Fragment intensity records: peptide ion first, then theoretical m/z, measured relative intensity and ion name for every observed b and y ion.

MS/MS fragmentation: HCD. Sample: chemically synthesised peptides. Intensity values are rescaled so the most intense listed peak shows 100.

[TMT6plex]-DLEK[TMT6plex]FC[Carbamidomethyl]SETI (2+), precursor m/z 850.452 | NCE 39
(345.20 100) b1;
(734.38 77) b8++;
(587.32 60) b3;
(626.34 46) b6++;
(669.86 37) b7++;
(458.28 31) b2;
(546.33 27) b5++;
(784.91 22) b9++;
(1113.58 12) y7;
(233.15 10) y2;
(1355.71 9) y9;
(1242.62 8) y8;
(132.10 6) y1;
(944.58 5) b4;
(1091.65 5) b5

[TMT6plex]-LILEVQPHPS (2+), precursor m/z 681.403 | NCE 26
(580.36 100) b8++;
(925.59 94) b6;
(698.46 23) b4;
(203.10 22) y2;
(1159.70 20) b8;
(437.21 19) y4;
(797.53 19) b5;
(343.25 11) b1;
(456.34 9) b2;
(569.42 8) b3;
(664.34 4) y6;
(906.47 4) y8;
(340.16 3) y3;
(565.27 2) y5;
(1022.64 2) b7

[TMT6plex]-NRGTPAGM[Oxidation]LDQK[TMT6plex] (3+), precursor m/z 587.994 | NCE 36
(504.33 100) y2;
(619.36 77) y3;
(376.28 46) y1;
(732.45 35) y4;
(629.82 33) b10++;
(515.77 32) b8++;
(442.25 25) b7++;
(413.74 15) b6++;
(883.49 14) b7;
(329.70 11) b4++;
(658.38 8) b4;
(826.47 8) b6;
(250.66 7) b2++;
(572.31 7) b9++;
(552.80 5) y8++;
(1030.53 5) b8;
(279.17 4) b3++;
(252.67 3) y2++;
(366.73 3) y4++;
(378.22 3) b5++;
(500.31 3) b2;
(557.34 3) b3;
(936.50 3) y6;
(310.18 2) y3++;
(344.21 2) b1;
(693.85 2) b11++;
(879.48 2) y5;
(1007.54 2) y7;
(1258.64 2) b10

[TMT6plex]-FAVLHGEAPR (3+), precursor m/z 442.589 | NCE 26
(529.27 100) y5;
(660.43 81) b4;
(333.67 67) y6++;
(547.34 61) b3;
(666.33 26) y6;
(448.28 21) b2;
(399.25 19) b5++;
(343.21 13) y3;
(472.25 10) y4;
(427.76 8) b6++;
(492.28 7) b7++;
(390.21 6) y7++;
(527.80 6) b8++;
(377.24 4) b1;
(175.12 3) y1;
(272.17 3) y2;
(779.42 3) y7;
(475.26 2) y9++

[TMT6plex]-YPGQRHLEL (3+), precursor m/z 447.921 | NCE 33
(484.77 100) b6++;
(416.24 35) b5++;
(541.31 25) b7++;
(605.83 20) b8++;
(393.23 15) b1;
(132.10 11) y1;
(547.31 3) b3;
(831.47 3) b5;
(475.26 2) y8++;
(261.14 1) y2;
(675.37 1) b4